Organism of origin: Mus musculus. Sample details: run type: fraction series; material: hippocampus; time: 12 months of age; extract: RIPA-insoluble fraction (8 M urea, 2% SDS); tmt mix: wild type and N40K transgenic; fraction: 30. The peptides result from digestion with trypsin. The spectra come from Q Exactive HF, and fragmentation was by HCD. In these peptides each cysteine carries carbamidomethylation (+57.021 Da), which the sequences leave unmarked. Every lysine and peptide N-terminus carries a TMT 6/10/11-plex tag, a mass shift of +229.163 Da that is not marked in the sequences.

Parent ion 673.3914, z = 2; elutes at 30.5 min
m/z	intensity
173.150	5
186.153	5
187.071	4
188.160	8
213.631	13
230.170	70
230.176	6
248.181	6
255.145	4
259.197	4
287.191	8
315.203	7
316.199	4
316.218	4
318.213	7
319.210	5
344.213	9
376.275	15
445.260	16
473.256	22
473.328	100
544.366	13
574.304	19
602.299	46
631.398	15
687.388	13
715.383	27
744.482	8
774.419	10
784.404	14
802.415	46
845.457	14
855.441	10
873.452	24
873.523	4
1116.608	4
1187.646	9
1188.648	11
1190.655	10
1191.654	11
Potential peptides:
#1 GGEELSAPK | 0.99
PTMs: only the fixed ones
Chemical formula: C53[13C]8H102N12[15N]2O19
Precursor error: +2.1 ppm
Backbone bonds with an ion: 8 of 8
Species: Mus musculus
Neutral mass: 1344.768 Da
Fragment matches: {"y(1)": 376.275, "y(2)": 473.328, "y(3)": 544.366, "y(4)": 631.398, "y(4)^2": 316.199, "y(5)": 744.482, "y(6)": 873.523, "b(1)": 287.191, "b(2)": 344.213, "b(3)": 473.256, "b(4)": 602.299, "b(5)": 715.383, "b(6)": 802.415, "b(7)": 873.452, "b(6)-H2O": 784.404, "b(7)-H2O": 855.441, "a(1)": 259.197, "a(2)": 316.218, "a(3)": 445.260, "a(4)": 574.304, "a(5)": 687.388, "a(6)": 774.419, "a(7)": 845.457, "internal-GE": 187.071, "tag ion": 230.170}